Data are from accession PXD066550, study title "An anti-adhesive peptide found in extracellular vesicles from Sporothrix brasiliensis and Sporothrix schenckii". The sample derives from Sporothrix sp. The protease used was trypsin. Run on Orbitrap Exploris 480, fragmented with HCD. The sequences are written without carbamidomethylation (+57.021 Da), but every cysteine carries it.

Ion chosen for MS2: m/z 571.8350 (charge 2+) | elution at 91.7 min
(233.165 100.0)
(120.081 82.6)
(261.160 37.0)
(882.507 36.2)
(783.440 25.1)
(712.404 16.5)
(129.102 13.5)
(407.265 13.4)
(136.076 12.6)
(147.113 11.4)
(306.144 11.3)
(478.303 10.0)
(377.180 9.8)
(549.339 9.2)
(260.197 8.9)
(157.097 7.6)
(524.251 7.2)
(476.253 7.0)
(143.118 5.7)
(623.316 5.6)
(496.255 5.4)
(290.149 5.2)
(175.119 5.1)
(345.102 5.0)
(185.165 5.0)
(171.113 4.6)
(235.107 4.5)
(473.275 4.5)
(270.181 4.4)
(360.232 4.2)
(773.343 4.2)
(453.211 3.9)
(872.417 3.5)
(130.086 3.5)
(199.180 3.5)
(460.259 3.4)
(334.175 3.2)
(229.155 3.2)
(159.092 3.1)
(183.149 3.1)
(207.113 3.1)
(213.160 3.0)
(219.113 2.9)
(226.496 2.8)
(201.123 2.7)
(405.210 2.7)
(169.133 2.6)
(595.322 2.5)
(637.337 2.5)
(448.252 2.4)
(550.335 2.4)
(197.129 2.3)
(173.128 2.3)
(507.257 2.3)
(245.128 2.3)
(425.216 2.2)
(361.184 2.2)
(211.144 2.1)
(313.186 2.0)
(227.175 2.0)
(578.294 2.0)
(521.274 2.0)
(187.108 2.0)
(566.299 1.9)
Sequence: FIVAYAAFLK 0.99
Calculated mass: 1141.6536 Da
Cleavages seen: 8 of 9
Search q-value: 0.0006
Neutral mass: 1141.655 Da
Marked peaks:
- y1, 147.113
- y2, 260.197
- y3, 407.265
- y4, 478.303
- y5, 549.339
- y6, 712.404
- y7, 783.440
- y8, 882.507
- b2, 261.160
- b3, 360.232
- y1-H2O, 129.102
- y1-NH3, 130.086
- a2, 233.165
- int VA-CO, 143.118
- int VA, 171.113
- int IV-CO, 185.165
- int AY-CO, 207.113
- int IV, 213.160
- int AF, 219.113
- int AY, 235.107
- int AAF, 290.149
- int AYA, 306.144
- int VAY, 334.175
- int AYAA, 377.180
- int VAYA, 405.210
- int YAAF, 453.211
- F immonium, 120.081
- Y immonium, 136.076